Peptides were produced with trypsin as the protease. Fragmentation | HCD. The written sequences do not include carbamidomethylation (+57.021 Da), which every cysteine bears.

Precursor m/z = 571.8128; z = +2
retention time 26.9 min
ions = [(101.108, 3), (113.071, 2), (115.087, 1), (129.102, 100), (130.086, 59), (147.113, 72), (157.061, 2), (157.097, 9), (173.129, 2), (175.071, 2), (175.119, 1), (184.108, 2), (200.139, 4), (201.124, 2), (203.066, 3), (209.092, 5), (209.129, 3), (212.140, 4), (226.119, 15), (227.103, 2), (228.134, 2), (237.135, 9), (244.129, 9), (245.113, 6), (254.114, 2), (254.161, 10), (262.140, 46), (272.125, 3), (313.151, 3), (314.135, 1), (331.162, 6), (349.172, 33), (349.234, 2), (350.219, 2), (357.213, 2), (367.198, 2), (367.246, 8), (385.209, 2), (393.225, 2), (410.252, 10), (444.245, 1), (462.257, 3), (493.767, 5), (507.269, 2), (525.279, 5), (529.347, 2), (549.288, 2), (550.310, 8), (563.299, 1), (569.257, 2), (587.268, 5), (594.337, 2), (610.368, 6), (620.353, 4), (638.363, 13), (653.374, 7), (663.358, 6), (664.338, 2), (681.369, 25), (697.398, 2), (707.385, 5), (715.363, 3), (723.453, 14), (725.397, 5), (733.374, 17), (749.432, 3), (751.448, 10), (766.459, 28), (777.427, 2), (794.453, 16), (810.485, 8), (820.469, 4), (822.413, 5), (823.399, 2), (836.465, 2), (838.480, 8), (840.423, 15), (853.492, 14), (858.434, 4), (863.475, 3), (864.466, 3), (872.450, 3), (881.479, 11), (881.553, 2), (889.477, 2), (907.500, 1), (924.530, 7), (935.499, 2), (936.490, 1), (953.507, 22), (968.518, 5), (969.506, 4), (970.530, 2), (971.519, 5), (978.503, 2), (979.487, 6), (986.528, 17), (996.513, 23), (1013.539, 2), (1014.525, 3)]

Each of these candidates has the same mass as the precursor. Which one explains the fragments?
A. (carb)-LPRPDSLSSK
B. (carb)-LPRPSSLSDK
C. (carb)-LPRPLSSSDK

Option B: (carb)-LPRPSSLSDK. Counting the matched b and y ions gives 8 for A, 16 for B and 12 for C.

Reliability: secure
Fragment annotation:
- K immonium, 101.108
- a1, 129.102
- y1-17, 130.086
- y1, 147.113
- int. SS-18, 157.061
- b1, 157.097
- int. SL-28, 173.129
- int. SS, 175.071
- int. SL, 201.124
- int. SD, 203.066
- y2-18, 244.129
- y2-17, 245.113
- int. PSS-18, 254.114
- int. PR, 254.161
- y2, 262.140
- int. PSS, 272.125
- y3-18, 331.162
- y3, 349.172
- int. PSSL, 385.209
- b3-17, 393.225
- b3, 410.252
- y4-18, 444.245
- y4, 462.257
- y9^2, 493.767
- int. PRPSS, 525.279
- y5, 549.288
- parent-17^2, 563.299
- int. PSSLSD, 587.268
- b5, 594.337
- int. PRPSSL, 638.363
- a6, 653.374
- b6-18, 663.358
- b6-17, 664.338
- b6, 681.369
- y7-18, 715.363
- y7, 733.374
- a7, 766.459
- b7-17, 777.427
- b7, 794.453
- a8, 853.492
- b8-18, 863.475
- b8-17, 864.466
- y8-17, 872.450
- b8, 881.479
- y8, 889.477
- y9-18, 968.518
- y9-17, 969.506
- b9-18, 978.503
- b9-17, 979.487
- y9, 986.528
- b9, 996.513